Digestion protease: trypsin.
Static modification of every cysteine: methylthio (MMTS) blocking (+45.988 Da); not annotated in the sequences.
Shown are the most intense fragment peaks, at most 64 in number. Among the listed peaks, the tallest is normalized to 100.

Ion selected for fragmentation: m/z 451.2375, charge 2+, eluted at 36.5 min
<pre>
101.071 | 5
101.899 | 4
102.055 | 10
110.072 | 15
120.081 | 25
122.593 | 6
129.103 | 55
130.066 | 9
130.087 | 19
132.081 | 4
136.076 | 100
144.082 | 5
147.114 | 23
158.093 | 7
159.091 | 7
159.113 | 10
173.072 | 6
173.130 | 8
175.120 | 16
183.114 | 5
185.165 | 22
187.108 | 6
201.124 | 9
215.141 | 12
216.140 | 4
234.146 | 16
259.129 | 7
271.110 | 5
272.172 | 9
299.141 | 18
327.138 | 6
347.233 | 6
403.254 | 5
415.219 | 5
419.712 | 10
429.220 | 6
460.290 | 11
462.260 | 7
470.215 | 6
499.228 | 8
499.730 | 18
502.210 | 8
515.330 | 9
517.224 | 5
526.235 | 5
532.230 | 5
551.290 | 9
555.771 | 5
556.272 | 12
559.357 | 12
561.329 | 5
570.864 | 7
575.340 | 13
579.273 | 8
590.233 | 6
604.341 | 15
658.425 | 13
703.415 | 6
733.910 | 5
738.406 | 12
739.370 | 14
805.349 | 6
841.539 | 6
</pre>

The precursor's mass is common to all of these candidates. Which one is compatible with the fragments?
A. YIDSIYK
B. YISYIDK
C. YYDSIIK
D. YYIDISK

Which one? D, YYIDISK.

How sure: 99%
Ions assigned: 147.114 [y1] | 234.146 [y2] | 347.233 [y3] | 462.260 [y4] | 575.340 [y5] | 738.406 [y6] | 327.138 [b2] | 129.103 [y1-H2O] | 130.087 [y1-NH3] | 216.140 [y2-H2O] | 299.141 [a2] | 136.076 [immonium Y]